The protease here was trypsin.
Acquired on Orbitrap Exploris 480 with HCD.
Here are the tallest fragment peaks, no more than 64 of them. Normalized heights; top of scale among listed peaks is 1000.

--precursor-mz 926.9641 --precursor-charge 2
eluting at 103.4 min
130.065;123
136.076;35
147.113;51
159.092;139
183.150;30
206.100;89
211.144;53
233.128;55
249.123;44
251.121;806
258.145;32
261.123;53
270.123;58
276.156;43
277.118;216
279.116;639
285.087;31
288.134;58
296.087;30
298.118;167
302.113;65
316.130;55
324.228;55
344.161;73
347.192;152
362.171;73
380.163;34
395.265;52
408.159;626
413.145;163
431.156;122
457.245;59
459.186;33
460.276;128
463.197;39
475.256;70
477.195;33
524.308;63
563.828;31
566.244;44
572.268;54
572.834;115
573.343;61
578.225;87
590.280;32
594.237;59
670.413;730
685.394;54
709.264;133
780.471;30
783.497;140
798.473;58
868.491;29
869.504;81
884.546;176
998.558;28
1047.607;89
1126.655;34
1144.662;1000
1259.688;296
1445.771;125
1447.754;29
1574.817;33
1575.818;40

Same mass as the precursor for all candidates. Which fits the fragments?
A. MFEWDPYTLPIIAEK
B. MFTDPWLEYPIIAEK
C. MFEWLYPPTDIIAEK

Chosen: A (MFEWDPYTLPIIAEK). The b and y ion matches total 18 for A, 8 for B and 10 for C.

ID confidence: 99%
Assignments: immonium Y = 136.076 | y1 = 147.113 | immonium W = 159.092 | LP-CO internal = 183.150 | LP internal = 211.144 | PY-CO internal = 233.128 | FE-CO internal = 249.123 | a2 = 251.121 | y2-H2O = 258.145 | PY internal = 261.123 | y2 = 276.156 | FE internal = 277.118 | b2 = 279.116 | EW-CO internal = 288.134 | EW-H2O internal = 298.118 | WD internal = 302.113 | EW internal = 316.130 | LPI internal = 324.228 | PYT-H2O internal = 344.161 | y3 = 347.192 | PYT internal = 362.171 | a3 = 380.163 | PIIA internal = 395.265 | b3 = 408.159 | EWD-H2O internal = 413.145 | EWD internal = 431.156 | y4 = 460.276 | FEW internal = 463.197 | PYTL internal = 475.256 | DPYT internal = 477.195 | y9 2+ = 524.308 | y10-H2O 2+ = 563.828 | a4 = 566.244 | y10 2+ = 572.834 | FEWD internal = 578.225 | b4 = 594.237 | y6 = 670.413 | PYTLPI internal = 685.394 | b5 = 709.264 | y7 = 783.497 | y8 = 884.546 | y9 = 1047.607 | y10-H2O = 1126.655 | y10 = 1144.662 | y11 = 1259.688 | y12 = 1445.771 | y13 = 1574.817 | y13 isotope = 1575.818